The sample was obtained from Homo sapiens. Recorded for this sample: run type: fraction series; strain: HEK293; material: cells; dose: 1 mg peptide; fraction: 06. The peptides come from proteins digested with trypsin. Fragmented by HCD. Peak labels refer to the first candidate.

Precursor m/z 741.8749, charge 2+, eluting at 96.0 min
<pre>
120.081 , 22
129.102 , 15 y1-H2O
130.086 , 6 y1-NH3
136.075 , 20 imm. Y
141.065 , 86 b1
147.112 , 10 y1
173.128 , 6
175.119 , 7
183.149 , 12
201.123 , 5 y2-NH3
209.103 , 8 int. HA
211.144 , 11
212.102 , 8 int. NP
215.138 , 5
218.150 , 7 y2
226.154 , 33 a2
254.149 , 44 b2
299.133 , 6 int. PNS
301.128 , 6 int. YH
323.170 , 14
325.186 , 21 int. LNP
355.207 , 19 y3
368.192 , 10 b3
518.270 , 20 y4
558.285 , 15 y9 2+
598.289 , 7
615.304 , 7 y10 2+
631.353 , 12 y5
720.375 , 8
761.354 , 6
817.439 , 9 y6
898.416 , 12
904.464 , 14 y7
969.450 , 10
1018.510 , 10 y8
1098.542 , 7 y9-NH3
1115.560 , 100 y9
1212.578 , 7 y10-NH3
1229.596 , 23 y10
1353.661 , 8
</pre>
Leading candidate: (+43.01)-PLNPNSWLYHAK
Probability: 99%
PTMs: carbamylation on the N-terminus | Monoisotopic mass: 1481.7415 Da | Mass error: -4.2 ppm | From protein: DDB1- and CUL4-associated factor 16 (DCAF16, Q9NXF7) | Protein positions: 68-79 | Measured neutral mass: 1481.735 Da